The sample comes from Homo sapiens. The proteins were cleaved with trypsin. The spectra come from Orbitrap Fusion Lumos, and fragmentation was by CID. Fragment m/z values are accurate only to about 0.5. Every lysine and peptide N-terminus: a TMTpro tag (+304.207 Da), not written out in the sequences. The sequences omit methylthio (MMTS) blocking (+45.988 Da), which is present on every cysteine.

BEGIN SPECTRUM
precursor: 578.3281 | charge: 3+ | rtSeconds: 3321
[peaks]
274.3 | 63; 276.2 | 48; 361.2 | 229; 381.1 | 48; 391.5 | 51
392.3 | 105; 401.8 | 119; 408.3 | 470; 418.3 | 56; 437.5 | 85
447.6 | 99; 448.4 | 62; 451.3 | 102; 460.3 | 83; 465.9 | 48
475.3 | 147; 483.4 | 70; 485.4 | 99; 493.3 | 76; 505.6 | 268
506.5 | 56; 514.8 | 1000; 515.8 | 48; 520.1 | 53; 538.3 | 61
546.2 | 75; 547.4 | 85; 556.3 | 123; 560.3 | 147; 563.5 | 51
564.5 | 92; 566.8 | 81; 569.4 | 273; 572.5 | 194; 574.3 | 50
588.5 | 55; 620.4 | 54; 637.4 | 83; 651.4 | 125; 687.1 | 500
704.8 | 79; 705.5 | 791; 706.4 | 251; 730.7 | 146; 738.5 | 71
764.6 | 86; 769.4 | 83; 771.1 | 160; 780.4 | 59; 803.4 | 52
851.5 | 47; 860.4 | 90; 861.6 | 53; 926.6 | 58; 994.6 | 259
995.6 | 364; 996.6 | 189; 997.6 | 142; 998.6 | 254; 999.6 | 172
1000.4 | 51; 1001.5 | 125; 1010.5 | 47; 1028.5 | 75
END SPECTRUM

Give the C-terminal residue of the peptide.
Arginine, symbol R.

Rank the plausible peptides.
VAVMPAGSQQVSVR - 0.99

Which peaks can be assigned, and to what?
274.3: y2
361.2: y3
460.3: y4
465.9: b7^2
475.3: b2
514.8: y10^2
556.3: b3-18
564.5: b9-18^2
572.5: parent-18^3
574.3: b3
588.5: y5
637.4: b10^2
687.1: b11^2
705.5: b4
706.4: b4 M+1
730.7: b12^2
771.1: b13-18^2
803.4: y7
860.4: y8
861.6: y8 M+1
1010.5: y10-18
1028.5: y10